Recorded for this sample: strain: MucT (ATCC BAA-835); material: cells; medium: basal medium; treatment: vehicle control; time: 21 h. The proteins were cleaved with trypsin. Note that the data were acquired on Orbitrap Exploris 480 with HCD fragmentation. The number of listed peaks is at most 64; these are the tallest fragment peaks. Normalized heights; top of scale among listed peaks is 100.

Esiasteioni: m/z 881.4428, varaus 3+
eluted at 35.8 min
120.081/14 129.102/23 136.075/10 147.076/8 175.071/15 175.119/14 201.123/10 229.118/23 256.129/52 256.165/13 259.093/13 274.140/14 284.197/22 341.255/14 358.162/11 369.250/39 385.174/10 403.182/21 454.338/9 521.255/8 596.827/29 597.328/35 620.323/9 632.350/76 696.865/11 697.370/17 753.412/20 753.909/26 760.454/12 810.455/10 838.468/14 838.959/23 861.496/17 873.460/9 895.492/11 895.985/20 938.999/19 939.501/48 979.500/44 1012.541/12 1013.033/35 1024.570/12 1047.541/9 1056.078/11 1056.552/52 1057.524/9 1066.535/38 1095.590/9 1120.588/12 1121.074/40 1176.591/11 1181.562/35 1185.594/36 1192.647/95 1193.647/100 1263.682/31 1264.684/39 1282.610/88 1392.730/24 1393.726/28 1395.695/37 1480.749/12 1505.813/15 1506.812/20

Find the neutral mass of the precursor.
By the relation M = (m/z − 1.00728) × 3, M is 2641.307 Da.

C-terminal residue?
R (arginine).

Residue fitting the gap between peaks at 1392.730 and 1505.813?
Gap: 113.083 | Match: leucine or isoleucine (L/I) | Residue mass: 113.084

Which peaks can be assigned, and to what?
- F immonium, 120.081
- Y immonium, 136.075
- a2, 147.076
- b2, 175.071
- y1, 175.119
- b3-H2O, 256.129
- b3, 274.140
- int GLL, 284.197
- int VEE, 358.162
- b4-H2O, 385.174
- b4, 403.182
- y10++, 596.827
- y10++ isotope, 597.328
- y5, 632.350
- y12++, 696.865
- y12++ isotope, 697.370
- y13++, 753.412
- y13++ isotope, 753.909
- y6, 760.454
- y15++, 838.468
- y7, 861.496
- y16++, 895.492
- y17++, 938.999
- y18++, 1012.541
- y8, 1024.570
- y19-NH3++, 1047.541
- y9, 1095.590
- y20++, 1120.588
- y21-NH3++, 1176.591
- y10, 1192.647
- y10 isotope, 1193.647
- y11, 1263.682
- y11 isotope, 1264.684
- y12, 1392.730
- y12 isotope, 1393.726
- y13, 1505.813
- y13 isotope, 1506.812

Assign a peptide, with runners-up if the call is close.
SSVEESFSNGLLEAPAYTKPNVFR
Conf.: 0.99
Other candidates: n/a

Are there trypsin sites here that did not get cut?
Zero missed sites.

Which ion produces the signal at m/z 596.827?
m/z 596.827 represents y10++, namely the last 10 residues (PAYTKPNVFR), charge 2+.

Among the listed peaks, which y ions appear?
y1, y5, y6, y7, y8, y9, y10, y11, y12, y13, y15, y16, y17, y18 and y20.

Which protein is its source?
tRNA (guanine-N(1)-)-methyltransferase (trmD, B2UMD8), residues 167 to 190.